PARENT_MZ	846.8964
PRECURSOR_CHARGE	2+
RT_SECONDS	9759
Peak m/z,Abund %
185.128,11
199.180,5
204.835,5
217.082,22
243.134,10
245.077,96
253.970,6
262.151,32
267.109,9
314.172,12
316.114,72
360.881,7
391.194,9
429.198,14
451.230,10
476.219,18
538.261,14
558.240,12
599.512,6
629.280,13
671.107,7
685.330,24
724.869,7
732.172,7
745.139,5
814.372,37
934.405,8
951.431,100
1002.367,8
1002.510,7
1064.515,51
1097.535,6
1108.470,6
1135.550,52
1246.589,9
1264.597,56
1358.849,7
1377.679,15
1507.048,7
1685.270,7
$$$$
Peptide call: DEALEAIHEFFESR
How sure: 99%
Modified residues: none | Chemical formula: C75H109N19O26 | Calculated monoisotopic mass: 1691.7791 Da | Precursor mass error: -0.5 ppm | Bonds covered: 11 of 13 | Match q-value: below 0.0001 | Order taken from the database: D1-E2, S13-R14
Peak annotations:
ion	m/z
y2	262.151
y3	391.194
y4	538.261
y5	685.330
y6	814.372
y7	951.431
y7^2	476.219
y8	1064.515
y9	1135.550
y10	1264.597
y11	1377.679
b2	245.077
b3	316.114
b4	429.198
b5	558.240
b6	629.280
y7-NH3	934.405
y10-H2O	1246.589
a2	217.082
AL internal	185.128
LE internal	243.134
HE internal	267.109
EAL internal	314.172
EAIH internal	451.230

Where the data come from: Taxon: Chlorobaculum tepidum TLS. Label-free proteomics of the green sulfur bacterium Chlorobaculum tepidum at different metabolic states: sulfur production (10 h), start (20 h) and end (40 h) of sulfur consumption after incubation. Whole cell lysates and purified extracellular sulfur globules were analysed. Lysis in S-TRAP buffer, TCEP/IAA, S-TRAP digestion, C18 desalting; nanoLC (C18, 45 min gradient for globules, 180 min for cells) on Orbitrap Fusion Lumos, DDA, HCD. Experimental condition: material: whole cell lysate; time: 40 hours post incubation. Proteolytic enzyme: trypsin. The data were collected using HCD fragmentation.